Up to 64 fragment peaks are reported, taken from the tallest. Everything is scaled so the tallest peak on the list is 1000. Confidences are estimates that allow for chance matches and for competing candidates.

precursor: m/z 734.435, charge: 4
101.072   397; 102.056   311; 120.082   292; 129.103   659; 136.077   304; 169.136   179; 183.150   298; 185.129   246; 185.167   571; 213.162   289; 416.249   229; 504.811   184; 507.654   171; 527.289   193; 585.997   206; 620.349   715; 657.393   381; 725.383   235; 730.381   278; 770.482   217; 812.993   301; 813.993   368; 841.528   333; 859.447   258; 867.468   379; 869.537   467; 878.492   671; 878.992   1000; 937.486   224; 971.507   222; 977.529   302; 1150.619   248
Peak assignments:
- y4+, 416.249
- y6+, 657.393
- y7+, 770.482
- y8+, 841.528
- y15++, 812.993
- y16++, 869.537
- b2+, 213.162
- y1-H2O+, 129.103
- y5-NH3+, 527.289
- a2+, 185.167
- immonium Q, 101.072
- immonium E, 102.056
Top hit: LVQAKESLEAQLAEIQKTLALLQPTAK (prob. 0.90)
Elemental formula: C131H228N34O41 | Share of listed intensity explained: 39% | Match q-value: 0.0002 | Neutral mass: 2933.711 Da | Residues the ladder does not order: L1-V2, Q3-Q11, A13-L19, L22-Q23, P24-K27

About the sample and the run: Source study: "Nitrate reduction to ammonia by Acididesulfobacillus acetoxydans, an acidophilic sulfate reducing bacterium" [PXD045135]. Species sampled: Acididesulfobacillus acetoxydans. Recorded for this sample: strain: DSM 29876; material: cells; medium: anoxic basal medium with glycerol and yeast extract; time: mid-exponential phase; treatment: nitrate as electron acceptor (20 mM nitrate). enzyme=trypsin. The fragmentation method was HCD, and the measurements were made on Orbitrap Exploris 480.